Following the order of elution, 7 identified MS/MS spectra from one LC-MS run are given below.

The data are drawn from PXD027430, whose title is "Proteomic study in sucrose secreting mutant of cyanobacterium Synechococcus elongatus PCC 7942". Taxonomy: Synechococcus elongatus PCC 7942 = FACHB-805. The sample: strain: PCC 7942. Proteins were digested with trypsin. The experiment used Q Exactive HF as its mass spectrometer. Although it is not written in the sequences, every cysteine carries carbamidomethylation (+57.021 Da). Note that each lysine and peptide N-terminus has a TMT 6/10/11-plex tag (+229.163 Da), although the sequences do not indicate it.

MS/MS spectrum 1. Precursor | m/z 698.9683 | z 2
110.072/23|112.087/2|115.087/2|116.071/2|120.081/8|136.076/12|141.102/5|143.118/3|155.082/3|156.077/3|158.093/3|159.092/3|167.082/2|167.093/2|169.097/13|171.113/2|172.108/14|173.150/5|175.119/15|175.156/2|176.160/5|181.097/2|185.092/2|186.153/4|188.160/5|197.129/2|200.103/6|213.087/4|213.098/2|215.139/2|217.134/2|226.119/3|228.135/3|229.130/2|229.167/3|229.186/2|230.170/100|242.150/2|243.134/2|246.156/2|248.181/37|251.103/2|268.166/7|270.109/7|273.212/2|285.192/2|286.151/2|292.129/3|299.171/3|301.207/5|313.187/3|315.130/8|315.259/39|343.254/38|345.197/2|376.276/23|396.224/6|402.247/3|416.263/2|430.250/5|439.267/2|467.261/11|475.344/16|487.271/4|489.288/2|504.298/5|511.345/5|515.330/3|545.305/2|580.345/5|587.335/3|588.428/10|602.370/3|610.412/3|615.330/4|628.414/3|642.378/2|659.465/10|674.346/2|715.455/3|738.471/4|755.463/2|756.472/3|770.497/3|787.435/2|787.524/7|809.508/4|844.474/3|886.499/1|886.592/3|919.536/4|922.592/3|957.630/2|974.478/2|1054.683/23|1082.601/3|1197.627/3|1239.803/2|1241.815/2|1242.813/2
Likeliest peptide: IPAVQAIVK
Chance of being right: 0.99
Precursor mass error: +0.1 ppm | Bond coverage: 8 of 8 | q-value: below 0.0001
Fragment matches:
- 376.276: y1
- 475.344: y2
- 588.428: y3
- 659.465: y4
- 787.524: y5
- 886.592: y6
- 957.630: y7
- 1054.683: y8
- 343.254: b1
- 511.345: b3
- 610.412: b4
- 738.471: b5
- 809.508: b6
- 922.592: b7
- 770.497: y5-NH3
- 315.259: a1
- 268.166: int(PAV)
- 299.171: int(AVQ)
- 313.187: int(QAI)
- 396.224: int(PAVQ)
- 467.261: int(PAVQA)
- 580.345: int(PAVQAI)
- 230.170: whole tag

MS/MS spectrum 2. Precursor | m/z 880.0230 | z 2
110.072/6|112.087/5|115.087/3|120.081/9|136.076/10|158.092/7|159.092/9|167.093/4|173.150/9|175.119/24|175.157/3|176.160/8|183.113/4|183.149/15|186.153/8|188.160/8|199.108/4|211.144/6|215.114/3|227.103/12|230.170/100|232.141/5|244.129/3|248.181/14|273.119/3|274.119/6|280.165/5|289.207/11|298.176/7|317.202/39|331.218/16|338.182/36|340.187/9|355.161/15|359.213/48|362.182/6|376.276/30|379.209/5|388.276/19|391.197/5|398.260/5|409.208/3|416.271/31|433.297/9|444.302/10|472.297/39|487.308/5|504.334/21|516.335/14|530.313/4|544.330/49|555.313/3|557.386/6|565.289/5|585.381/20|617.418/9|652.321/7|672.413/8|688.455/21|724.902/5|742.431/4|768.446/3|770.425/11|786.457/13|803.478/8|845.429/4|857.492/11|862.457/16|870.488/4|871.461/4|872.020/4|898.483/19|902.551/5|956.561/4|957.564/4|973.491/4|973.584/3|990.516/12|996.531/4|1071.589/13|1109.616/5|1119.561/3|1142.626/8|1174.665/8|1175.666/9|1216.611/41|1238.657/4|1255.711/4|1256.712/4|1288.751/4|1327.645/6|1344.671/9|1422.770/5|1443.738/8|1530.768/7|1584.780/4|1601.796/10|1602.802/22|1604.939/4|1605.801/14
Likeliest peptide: ELISNAVDAIQK
Chance of being right: 0.99
Precursor mass error: +1.2 ppm | Bond coverage: 11 of 11 | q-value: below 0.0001
Fragment matches:
- 376.276: y1
- 504.334: y2
- 617.418: y3
- 688.455: y4
- 803.478: y5
- 902.551: y6
- 973.584: y7
- 1174.665: y9
- 359.213: b1
- 472.297: b2
- 585.381: b3
- 672.413: b4
- 786.457: b5
- 857.492: b6
- 956.561: b7
- 1071.589: b8
- 1142.626: b9
- 1255.711: b10
- 487.308: y2-NH3
- 768.446: b5-H2O
- 331.218: a1
- 444.302: a2
- 557.386: a3
- 273.119: int(SNA)
- 230.170: whole tag
- 957.564: b7 isotope
- 1175.666: y9 isotope
- 1256.712: b10 isotope
Probably mixed in: SVQPEQPISWFGR (2+), giving y1 175.119, y2 232.141, y3 379.209, b2 416.271, b3 544.330, y4 565.289, y5 652.321, b5 770.425, y7 862.457, b6 898.483, y8 990.516, y9 1119.561, y10 1216.611, y11 1344.671, y12 1443.738

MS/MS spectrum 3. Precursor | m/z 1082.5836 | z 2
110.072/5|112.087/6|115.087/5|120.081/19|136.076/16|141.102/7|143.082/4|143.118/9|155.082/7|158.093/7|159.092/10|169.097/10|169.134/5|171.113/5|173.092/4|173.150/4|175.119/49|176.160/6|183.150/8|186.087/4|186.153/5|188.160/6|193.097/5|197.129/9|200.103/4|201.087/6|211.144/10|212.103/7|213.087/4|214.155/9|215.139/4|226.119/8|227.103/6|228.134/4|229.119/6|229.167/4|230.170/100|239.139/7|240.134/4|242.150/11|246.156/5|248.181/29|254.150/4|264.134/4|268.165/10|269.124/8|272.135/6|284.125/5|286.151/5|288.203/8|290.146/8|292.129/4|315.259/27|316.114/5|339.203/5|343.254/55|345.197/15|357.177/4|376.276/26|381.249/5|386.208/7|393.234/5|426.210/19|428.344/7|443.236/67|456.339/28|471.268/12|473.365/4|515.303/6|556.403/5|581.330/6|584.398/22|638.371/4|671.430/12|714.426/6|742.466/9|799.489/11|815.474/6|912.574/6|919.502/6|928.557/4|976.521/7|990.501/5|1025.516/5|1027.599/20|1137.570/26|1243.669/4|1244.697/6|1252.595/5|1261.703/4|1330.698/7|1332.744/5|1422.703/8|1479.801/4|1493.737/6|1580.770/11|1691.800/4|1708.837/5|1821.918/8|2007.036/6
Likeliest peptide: LLQSAGLDFSAFLEPGNR
Chance of being right: 0.99
Precursor mass error: -0.0 ppm | Bond coverage: 14 of 17 | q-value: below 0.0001
Fragment matches:
- 175.119: y1
- 443.236: y4
- 990.501: y9
- 1137.570: y10
- 1252.595: y11
- 1422.703: y13
- 1493.737: y14
- 1580.770: y15
- 1708.837: y16
- 1821.918: y17
- 343.254: b1
- 456.339: b2
- 584.398: b3
- 671.430: b4
- 742.466: b5
- 799.489: b6
- 912.574: b7
- 1027.599: b8
- 1261.703: b10
- 1332.744: b11
- 1479.801: b12
- 158.093: y1-NH3
- 272.135: y2-NH3
- 426.210: y4-NH3
- 1691.800: y16-NH3
- 315.259: a1
- 428.344: a2
- 556.403: a3
- 143.118: int(GL-CO)
- 155.082: int(PG)
- 171.113: int(GL)
- 214.155: int(LQ-CO)
- 227.103: int(EP)
- 229.119: int(LD)
- 242.150: int(LQ)
- 269.124: int(PGN)
- 284.125: int(EPG)
- 357.177: int(AGLD)
- 112.087: imm. R-NH3
- 120.081: imm. F
- 230.170: whole tag

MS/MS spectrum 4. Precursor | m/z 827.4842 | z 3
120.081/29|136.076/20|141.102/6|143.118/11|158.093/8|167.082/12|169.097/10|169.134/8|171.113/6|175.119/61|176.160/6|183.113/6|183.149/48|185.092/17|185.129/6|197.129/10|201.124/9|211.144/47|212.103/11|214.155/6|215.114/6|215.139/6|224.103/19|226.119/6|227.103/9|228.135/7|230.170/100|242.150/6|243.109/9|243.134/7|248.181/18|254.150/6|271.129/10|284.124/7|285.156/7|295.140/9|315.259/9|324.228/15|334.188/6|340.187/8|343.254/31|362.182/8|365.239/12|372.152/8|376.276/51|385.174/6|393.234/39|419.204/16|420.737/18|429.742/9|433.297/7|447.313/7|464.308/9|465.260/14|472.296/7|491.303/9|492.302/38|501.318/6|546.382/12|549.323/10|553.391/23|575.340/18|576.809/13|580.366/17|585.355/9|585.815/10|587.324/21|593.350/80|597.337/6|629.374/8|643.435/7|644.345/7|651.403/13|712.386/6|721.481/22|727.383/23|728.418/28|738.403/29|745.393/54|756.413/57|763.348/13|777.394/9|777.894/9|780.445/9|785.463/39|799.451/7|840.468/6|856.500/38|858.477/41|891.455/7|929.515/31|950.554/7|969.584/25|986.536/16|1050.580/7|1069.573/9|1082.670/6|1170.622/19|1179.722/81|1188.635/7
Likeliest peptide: LEDGTLAGTTLPLLAGVQNLVR
Chance of being right: 0.99
Precursor mass error: +3.8 ppm | Bond coverage: 17 of 21 | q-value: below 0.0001
Fragment matches:
- 175.119: y1
- 501.318: y4
- 629.374: y5
- 785.463: y7
- 393.234: y7++
- 856.500: y8
- 969.584: y9
- 1082.670: y10
- 1179.722: y11
- 343.254: b1
- 472.296: b2
- 587.324: b3
- 644.345: b4
- 745.393: b5
- 858.477: b6
- 929.515: b7
- 986.536: b8
- 1188.635: b10
- 158.093: y1-NH3
- 727.383: b5-H2O
- 840.468: b6-H2O
- 1069.573: b9-H2O
- 1170.622: b10-H2O
- 315.259: a1
- 228.135: int(AGV)
- 242.150: int(LAG)
- 285.156: int(GVQ)
- 324.228: int(LPL)
- 230.170: whole tag

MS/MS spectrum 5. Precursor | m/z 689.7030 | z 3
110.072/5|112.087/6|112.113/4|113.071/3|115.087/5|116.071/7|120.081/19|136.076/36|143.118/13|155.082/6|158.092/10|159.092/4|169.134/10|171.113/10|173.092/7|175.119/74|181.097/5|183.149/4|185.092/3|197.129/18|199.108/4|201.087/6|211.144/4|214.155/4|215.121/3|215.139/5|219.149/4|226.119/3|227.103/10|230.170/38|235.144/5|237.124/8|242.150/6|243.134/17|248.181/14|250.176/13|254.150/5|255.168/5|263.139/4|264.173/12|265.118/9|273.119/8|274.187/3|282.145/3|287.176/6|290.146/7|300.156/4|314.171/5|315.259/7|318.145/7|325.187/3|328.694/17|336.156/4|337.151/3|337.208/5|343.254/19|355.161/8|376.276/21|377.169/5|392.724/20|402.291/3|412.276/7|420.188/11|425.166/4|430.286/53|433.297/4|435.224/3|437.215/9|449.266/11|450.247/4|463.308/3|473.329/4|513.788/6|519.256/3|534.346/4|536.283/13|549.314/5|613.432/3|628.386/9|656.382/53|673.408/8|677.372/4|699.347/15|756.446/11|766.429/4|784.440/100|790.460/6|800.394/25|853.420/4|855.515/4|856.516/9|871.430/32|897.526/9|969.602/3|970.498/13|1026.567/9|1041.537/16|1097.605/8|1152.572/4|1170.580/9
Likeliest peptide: LSPEQIEAVATYVFDR
Chance of being right: 0.99
Precursor mass error: -0.7 ppm | Bond coverage: 14 of 15 | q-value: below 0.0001
Fragment matches:
- 175.119: y1
- 290.146: y2
- 437.215: y3
- 536.283: y4
- 699.347: y5
- 800.394: y6
- 871.430: y7
- 970.498: y8
- 1041.537: y9
- 1170.580: y10
- 343.254: b1
- 430.286: b2
- 656.382: b4
- 784.440: b5
- 897.526: b6
- 1026.567: b7
- 1097.605: b8
- 158.092: y1-NH3
- 273.119: y2-NH3
- 420.188: y3-NH3
- 519.256: y4-NH3
- 853.420: y7-H2O
- 1152.572: y10-H2O
- 412.276: b2-H2O
- 766.429: b5-H2O
- 315.259: a1
- 402.291: a2
- 628.386: a4
- 756.446: a5
- 143.118: int(AV-CO)
- 155.082: int(AT-H2O)
- 171.113: int(AV)
- 173.092: int(AT)
- 185.092: int(SP)
- 199.108: int(PE-CO)
- 201.087: int(EA)
- 214.155: int(QI-CO)
- 215.139: int(IE-CO)
- 227.103: int(PE)
- 235.144: int(YV-CO)
- 237.124: int(TY-CO)
- 242.150: int(QI)
- 243.134: int(IE)
- 263.139: int(YV)
- 265.118: int(TY)
- 282.145: int(EAV-H2O)
- 300.156: int(EAV)
- 314.171: int(IEA)
- 318.145: int(ATY-H2O)
- 336.156: int(ATY)
- 337.151: int(PEQ-H2O)
- 355.161: int(PEQ)
- 435.224: int(VATY)
- 112.087: imm. R-NH3
- 120.081: imm. F
- 136.076: imm. Y
- 230.170: whole tag

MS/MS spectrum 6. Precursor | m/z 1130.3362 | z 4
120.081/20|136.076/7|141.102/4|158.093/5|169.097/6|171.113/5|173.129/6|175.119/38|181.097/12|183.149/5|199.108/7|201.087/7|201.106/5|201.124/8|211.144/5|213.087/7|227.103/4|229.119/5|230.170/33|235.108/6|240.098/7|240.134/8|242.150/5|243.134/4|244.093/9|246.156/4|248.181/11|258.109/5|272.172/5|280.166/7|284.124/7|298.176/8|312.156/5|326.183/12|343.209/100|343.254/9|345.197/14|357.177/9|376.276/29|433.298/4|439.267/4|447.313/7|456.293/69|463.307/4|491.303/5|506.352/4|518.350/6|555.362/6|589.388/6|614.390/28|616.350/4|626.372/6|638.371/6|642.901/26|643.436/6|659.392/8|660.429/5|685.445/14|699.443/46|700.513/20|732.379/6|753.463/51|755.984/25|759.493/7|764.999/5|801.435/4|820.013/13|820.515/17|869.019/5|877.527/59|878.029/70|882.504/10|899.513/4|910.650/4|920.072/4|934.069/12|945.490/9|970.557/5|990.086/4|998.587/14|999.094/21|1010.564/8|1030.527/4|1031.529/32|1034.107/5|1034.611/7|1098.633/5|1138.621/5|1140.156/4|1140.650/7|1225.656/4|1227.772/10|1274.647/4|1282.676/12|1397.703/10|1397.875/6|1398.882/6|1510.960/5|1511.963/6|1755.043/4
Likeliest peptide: LKPLTTDGLLQDIEAETVDFSDNFDGSQQEPTVLPAR
Chance of being right: 0.99
Precursor mass error: -1.4 ppm | Bond coverage: 26 of 36 | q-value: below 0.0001
Fragment matches:
- 175.119: y1
- 246.156: y2
- 343.209: y3
- 456.293: y4
- 555.362: y5
- 753.463: y7
- 882.504: y8
- 1010.564: y9
- 1138.621: y10
- 1225.656: y11
- 1282.676: y12
- 1397.703: y13
- 343.254: b1
- 700.513: b2
- 910.650: b4
- 506.352: b5++
- 1227.772: b7
- 614.390: b7++
- 642.901: b8++
- 1397.875: b9
- 699.443: b9++
- 1510.960: b10
- 755.984: b10++
- 820.013: b11++
- 877.527: b12++
- 934.069: b13++
- 998.587: b14++
- 1034.107: b15++
- 1098.633: b16++
- 158.093: y1-NH3
- 326.183: y3-NH3
- 439.267: y4-NH3
- 447.313: b4-NH3++
- 869.019: b12-NH3++
- 990.086: b14-NH3++
- 1140.156: b17-H2O++
- 1140.650: b17-NH3++
- 141.102: int(PA-CO)
- 169.097: int(PA)
- 171.113: int(GL)
- 173.129: int(TV-CO)
- 181.097: int(PT-H2O)
- 183.149: int(PL-CO)
- 199.108: int(PT)
- 201.087: int(EA)
- 201.124: int(TV)
- 211.144: int(PL)
- 227.103: int(EP)
- 229.119: int(DI)
- 235.108: int(FS)
- 240.098: int(QE-H2O)
- 242.150: int(LQ)
- 243.134: int(IE)
- 244.093: int(QD)
- 258.109: int(QE)
- 280.166: int(PTV-H2O)
- 298.176: int(PTV)
- 357.177: int(LQD)
- 120.081: imm. F
- 230.170: whole tag
- 820.515: b11++ isotope
- 878.029: b12++ isotope
- 999.094: b14++ isotope
- 1034.611: b15++ isotope
- 1398.882: b9 isotope
- 1511.963: b10 isotope

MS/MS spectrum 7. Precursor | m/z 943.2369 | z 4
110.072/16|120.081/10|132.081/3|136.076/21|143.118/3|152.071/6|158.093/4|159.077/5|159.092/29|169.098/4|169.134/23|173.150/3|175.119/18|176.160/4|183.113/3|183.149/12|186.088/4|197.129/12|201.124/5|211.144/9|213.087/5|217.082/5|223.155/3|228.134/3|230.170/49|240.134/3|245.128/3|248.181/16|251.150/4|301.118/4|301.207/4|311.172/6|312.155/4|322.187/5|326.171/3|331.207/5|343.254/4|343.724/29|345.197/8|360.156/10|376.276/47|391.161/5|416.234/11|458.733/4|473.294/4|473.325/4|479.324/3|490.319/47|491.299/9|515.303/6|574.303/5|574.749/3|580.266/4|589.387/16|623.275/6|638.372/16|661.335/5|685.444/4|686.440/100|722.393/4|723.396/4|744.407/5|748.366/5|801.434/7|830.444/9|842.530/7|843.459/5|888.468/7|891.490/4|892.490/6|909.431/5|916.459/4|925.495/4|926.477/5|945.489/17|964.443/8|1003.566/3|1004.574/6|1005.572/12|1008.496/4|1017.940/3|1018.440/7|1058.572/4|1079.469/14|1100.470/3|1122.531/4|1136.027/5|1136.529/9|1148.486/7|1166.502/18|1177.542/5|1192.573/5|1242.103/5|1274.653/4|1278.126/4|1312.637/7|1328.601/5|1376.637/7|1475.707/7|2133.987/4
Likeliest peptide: ADGTSSTDDSPIVTEEDIAHIVASWTGVPVNK
Chance of being right: 0.99
Precursor mass error: +2.3 ppm | Bond coverage: 19 of 31 | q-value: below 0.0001
Fragment matches:
- 376.276: y1
- 490.319: y2
- 589.387: y3
- 686.440: y4
- 343.724: y4++
- 842.530: y6
- 301.207: b1
- 416.234: b2
- 574.303: b4
- 661.335: b5
- 748.366: b6
- 964.443: b8
- 1079.469: b9
- 1166.502: b10
- 1376.637: b12
- 1475.707: b13
- 2133.987: b19
- 1136.027: b20++
- 1192.573: b21++
- 1242.103: b22++
- 473.294: y2-NH3
- 1148.486: b10-H2O
- 159.077: int(GT)
- 169.134: int(VP-CO)
- 183.113: int(VT-H2O)
- 183.149: int(PI-CO)
- 197.129: int(VP)
- 201.124: int(VT)
- 211.144: int(PI)
- 217.082: int(TD)
- 223.155: int(HI-CO)
- 251.150: int(HI)
- 311.172: int(PVN)
- 322.187: int(IAH)
- 110.072: imm. H
- 159.092: imm. W
- 230.170: whole tag
- 1136.529: b20++ isotope